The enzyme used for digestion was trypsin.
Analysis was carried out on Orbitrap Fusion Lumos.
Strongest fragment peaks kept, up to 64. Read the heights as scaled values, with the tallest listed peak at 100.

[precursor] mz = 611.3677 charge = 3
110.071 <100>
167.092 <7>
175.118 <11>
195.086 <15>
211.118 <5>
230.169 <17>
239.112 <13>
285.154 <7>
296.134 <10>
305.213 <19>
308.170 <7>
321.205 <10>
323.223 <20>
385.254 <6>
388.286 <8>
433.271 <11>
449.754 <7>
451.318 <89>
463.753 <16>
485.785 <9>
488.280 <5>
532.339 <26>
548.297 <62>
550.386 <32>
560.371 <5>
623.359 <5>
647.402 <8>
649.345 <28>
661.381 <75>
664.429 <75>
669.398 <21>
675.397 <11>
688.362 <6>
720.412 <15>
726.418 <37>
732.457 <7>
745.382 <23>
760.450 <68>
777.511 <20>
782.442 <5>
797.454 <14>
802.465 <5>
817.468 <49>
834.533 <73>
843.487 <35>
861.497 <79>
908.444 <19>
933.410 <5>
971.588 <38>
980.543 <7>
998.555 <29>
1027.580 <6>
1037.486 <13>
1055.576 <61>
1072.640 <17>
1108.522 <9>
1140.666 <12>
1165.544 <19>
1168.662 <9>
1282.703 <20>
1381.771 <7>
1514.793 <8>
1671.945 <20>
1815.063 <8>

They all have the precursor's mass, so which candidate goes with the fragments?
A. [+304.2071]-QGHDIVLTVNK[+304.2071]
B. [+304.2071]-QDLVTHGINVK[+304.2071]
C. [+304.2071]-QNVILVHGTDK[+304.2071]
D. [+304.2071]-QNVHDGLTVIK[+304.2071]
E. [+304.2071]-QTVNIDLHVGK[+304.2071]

B - [+304.2071]-QDLVTHGINVK[+304.2071]. b and y ions that find a matching peak: 5 for A, 17 for B, 3 for C, 3 for D and 3 for E.

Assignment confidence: near certain
Identified fragments: 451.32 (y1), 550.39 (y2), 664.43 (y3), 777.51 (y4), 834.53 (y5), 971.59 (y6), 1072.64 (y7), 433.27 (b1), 548.30 (b2), 661.38 (b3), 760.45 (b4), 861.50 (b5), 998.56 (b6), 1055.58 (b7), 1168.66 (b8), 1282.70 (b9), 1381.77 (b10), 647.40 (y3-NH3), 843.49 (b5-H2O), 980.54 (b6-H2O), 732.46 (a4), 1027.58 (a7), 1140.67 (a8), 167.09 (internal-HG-CO), 195.09 (internal-HG), 211.12 (internal-TH-CO), 239.11 (internal-TH), 285.15 (internal-GIN), 296.13 (internal-THG), 308.17 (internal-HGI), 110.07 (Imm-H), 305.21 (cleaved tag)